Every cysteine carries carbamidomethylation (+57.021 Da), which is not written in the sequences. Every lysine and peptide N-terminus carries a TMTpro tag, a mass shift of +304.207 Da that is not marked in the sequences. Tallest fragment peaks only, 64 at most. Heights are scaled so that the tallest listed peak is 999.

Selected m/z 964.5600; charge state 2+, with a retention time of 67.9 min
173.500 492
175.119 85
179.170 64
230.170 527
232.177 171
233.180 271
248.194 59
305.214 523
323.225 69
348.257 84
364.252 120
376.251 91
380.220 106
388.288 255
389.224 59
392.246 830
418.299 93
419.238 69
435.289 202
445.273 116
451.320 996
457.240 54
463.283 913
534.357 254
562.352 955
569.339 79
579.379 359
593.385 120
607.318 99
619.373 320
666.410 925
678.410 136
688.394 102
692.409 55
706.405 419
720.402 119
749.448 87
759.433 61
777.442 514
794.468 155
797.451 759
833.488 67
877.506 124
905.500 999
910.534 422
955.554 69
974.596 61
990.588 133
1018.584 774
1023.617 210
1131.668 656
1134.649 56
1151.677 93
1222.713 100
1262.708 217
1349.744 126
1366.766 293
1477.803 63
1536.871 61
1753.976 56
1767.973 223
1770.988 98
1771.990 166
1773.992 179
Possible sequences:
1. SAVGSAQLLMSQK, probability 99%
Mods: only the fixed ones
Precursor mass error: -0.2 ppm
Explained intensity: 76%
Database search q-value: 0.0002
Measured neutral mass: 1927.105 Da
Residues the ladder does not order: none
Peaks accounted for:
ion	m/z
intact tag	305.21
a1	364.25
b1	392.25
a2	435.29
b2-H2O	445.27
y1	451.32
b2	463.28
a3	534.36
b3	562.35
y2	579.38
b4	619.37
y3	666.41
a5	678.41
b5-H2O	688.39
b5	706.41
a6	749.45
b6-H2O	759.43
b6	777.44
y4	797.45
a7	877.51
b7	905.50
y5	910.53
prec-H2O^2	955.55
a8	990.59
b8	1018.58
y6	1023.62
b9	1131.67
y7-NH3	1134.65
y7	1151.68
y8	1222.71
b10	1262.71
b11	1349.74
y10	1366.77
b12	1477.80
y12	1536.87

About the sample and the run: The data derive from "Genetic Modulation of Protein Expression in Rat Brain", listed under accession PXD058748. Organism of origin: Rattus norvegicus. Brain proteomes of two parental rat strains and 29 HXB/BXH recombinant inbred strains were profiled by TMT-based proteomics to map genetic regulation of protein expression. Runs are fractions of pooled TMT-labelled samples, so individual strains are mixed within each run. Conditions of this sample: material: whole brain. Protease: trypsin. The fragmentation method was HCD, and the measurements were made on Orbitrap Fusion.